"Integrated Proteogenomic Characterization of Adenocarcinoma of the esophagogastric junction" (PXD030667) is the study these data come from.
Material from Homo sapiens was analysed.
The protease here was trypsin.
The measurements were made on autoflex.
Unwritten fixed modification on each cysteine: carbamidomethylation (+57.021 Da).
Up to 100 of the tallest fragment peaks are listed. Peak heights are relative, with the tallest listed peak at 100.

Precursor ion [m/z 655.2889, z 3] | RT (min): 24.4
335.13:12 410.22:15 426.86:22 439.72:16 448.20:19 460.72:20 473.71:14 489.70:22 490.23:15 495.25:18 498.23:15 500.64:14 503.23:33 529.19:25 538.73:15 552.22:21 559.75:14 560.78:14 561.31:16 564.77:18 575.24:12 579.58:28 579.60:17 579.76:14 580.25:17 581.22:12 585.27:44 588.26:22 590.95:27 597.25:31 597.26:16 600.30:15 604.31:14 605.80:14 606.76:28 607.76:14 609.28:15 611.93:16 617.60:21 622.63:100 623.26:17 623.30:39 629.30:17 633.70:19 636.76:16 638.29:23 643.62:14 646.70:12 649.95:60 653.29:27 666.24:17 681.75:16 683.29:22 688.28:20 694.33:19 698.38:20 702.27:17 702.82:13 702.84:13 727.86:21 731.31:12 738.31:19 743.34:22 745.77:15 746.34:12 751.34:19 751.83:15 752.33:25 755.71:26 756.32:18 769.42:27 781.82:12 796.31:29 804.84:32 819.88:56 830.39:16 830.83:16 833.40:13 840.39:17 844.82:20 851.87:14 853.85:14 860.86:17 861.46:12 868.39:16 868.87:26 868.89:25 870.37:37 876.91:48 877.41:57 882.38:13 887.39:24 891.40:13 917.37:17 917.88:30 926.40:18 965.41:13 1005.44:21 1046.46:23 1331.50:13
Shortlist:
* LNFSHGT[+79.9663]HEYHAETIK, probability 98%
Modified residues: phosphorylation on T7; Molecular formula: C84H123N24O29P; Intensity explained: 29%; From protein: Pyruvate kinase PKM (PKM, P14618); Taxon: Homo sapiens; Stretches of unproven order: F3-S4, G6-E9, A12-K16
Peaks accounted for: 561.31 -> y5, 698.38 -> y6, 861.46 -> y7, 683.29 -> y11++, 751.83 -> y12++, 868.87 -> y14++, 579.58 -> y14+++, 617.60 -> y15+++, 552.22 -> b9++, 702.27 -> b11++, 605.80 -> y10-H3PO4++, 702.84 -> y12-H3PO4++, 746.34 -> y13-H3PO4++, 819.88 -> y14-H3PO4++, 876.91 -> y15-H3PO4++, 917.37 -> y15-NH3++, 1005.44 -> b9-H3PO4, 503.23 -> b9-H3PO4++, 653.29 -> b11-H3PO4++, 622.63 -> precursor-H3PO4+++, 752.33 -> y12++ iso1, 877.41 -> y15-H3PO4++ iso1